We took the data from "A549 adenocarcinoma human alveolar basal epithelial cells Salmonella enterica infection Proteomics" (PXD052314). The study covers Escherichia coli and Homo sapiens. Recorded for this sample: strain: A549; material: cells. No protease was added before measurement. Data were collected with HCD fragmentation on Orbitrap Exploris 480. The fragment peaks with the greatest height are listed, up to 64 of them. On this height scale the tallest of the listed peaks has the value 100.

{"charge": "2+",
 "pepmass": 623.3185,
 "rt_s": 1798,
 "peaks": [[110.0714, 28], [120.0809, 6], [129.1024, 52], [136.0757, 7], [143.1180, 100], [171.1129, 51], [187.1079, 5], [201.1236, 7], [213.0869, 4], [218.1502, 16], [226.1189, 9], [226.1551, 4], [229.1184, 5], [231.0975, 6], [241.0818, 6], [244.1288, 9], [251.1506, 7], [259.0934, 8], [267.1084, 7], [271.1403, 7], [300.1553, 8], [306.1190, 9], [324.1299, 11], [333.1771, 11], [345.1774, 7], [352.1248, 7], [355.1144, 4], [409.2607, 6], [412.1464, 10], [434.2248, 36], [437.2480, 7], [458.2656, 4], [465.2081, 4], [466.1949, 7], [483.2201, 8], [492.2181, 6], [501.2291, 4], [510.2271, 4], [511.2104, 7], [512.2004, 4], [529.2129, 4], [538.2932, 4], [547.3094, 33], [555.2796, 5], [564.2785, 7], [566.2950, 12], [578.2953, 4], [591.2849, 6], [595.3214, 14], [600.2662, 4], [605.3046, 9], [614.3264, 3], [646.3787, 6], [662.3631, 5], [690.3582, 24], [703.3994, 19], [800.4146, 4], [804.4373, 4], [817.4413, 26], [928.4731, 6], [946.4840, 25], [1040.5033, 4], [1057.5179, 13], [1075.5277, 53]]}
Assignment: AVEENGVITDKA
ID confidence: secure
Molecular formula: C52H88N14O21; Theoretical neutral mass: 1244.6248 Da; Bond coverage: 9 of 11; From protein: Lymphokine-activated killer T-cell-originated protein kinase (PBK, Q96KB5); Neutral mass: 1244.622 Da; Residues the ladder does not order: A1-V2, K11-A12
Interpreted peaks: [(143.1180, "a2"), (171.1129, "b2"), (201.1236, "y2-NH3"), (218.1502, "y2"), (229.1184, "VE internal"), (231.0975, "EE-CO internal"), (241.0818, "EE-H2O internal"), (244.1288, "DK internal"), (259.0934, "EE internal"), (271.1403, "NGV internal"), (300.1553, "b3"), (333.1771, "y3"), (345.1774, "TDK internal"), (434.2248, "y4"), (547.3094, "y5"), (600.2662, "b6"), (646.3787, "y6"), (703.3994, "y7"), (800.4146, "y8-NH3"), (817.4413, "y8"), (928.4731, "y9-H2O"), (946.4840, "y9"), (1057.5179, "y10-H2O"), (1075.5277, "y10")]